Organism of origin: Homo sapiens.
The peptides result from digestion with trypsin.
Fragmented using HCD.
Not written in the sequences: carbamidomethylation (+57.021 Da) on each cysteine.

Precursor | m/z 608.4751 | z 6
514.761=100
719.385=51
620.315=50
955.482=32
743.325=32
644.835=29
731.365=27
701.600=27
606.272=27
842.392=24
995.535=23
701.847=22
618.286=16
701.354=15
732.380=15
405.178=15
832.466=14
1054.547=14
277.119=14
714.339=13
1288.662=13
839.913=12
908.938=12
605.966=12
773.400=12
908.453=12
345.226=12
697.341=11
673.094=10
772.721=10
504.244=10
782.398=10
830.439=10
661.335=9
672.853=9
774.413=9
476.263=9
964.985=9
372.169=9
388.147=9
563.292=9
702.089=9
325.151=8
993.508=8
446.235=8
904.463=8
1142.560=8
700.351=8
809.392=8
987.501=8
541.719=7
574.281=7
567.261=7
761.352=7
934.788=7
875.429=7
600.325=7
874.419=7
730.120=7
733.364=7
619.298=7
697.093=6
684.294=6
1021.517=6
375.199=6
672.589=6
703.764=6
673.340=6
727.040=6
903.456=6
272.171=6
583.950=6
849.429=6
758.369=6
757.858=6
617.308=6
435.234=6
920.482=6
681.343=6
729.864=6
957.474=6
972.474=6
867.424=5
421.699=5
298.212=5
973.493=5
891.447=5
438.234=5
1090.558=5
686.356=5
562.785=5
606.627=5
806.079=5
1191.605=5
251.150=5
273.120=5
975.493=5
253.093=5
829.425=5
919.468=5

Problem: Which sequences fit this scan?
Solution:
  FEQVNLLDSNAVHHIIHDFQPHVIVHCAAER (very high, 99%)

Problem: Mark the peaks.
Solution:
  955.48 y8
  743.33 y6
  644.84 y11^2
  731.37 b6
  606.27 y5
  842.39 y7
  618.29 b5
  405.18 b3
  1054.55 y9
  277.12 b2
  714.34 b6-17
  1288.66 y11
  839.91 y14^2
  605.97 y15^3
  773.40 y13-18^2
  908.45 y15^2
  772.72 y19^3
  504.24 b4
  782.40 y13^2
  964.99 y16^2
  372.17 y6^2
  388.15 b3-17
  446.24 y4
  1142.56 b10-18
  700.35 y12-17^2
  934.79 y24^3
  1021.52 y17^2
  375.20 y3
  727.04 y18^3
  681.34 y17^3
  972.47 y25^3
  867.42 y22^3
  421.70 y7^2
  1191.61 y10
  273.12 int(SNA)
  975.49 b17-18^2
  829.43 y21^3